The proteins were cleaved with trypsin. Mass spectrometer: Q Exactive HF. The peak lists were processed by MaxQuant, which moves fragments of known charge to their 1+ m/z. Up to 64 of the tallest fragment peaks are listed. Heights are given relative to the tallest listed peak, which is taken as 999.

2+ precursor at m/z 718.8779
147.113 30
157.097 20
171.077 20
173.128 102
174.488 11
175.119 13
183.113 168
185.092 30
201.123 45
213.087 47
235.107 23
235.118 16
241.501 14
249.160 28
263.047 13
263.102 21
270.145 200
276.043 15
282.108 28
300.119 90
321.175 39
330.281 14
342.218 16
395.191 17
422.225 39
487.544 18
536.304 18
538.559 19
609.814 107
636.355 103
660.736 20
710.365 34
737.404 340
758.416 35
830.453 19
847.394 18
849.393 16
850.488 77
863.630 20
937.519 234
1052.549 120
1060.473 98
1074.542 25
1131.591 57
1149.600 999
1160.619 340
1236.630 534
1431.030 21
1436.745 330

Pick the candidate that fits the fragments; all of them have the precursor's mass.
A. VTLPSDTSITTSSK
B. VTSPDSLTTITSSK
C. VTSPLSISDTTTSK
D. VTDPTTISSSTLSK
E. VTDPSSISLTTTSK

(B)

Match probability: 0.99
Identified fragments:
ion	m/z
y11	1149.600
y12	1236.630
y7	737.404
p	1436.745
y9	937.519
b3-18	270.145
b2-18	183.113
y10	1052.549
y12-18^2	609.814
y6	636.355
a2	173.128
internal SPD	300.119
y8	850.488
y11-18	1131.591
internal PD	213.087
b2	201.123
y3	321.175
y4	422.225
p-17^2	710.365
y1	147.113
internal SP	185.092
internal SPD-18	282.108
internal SP-28	157.097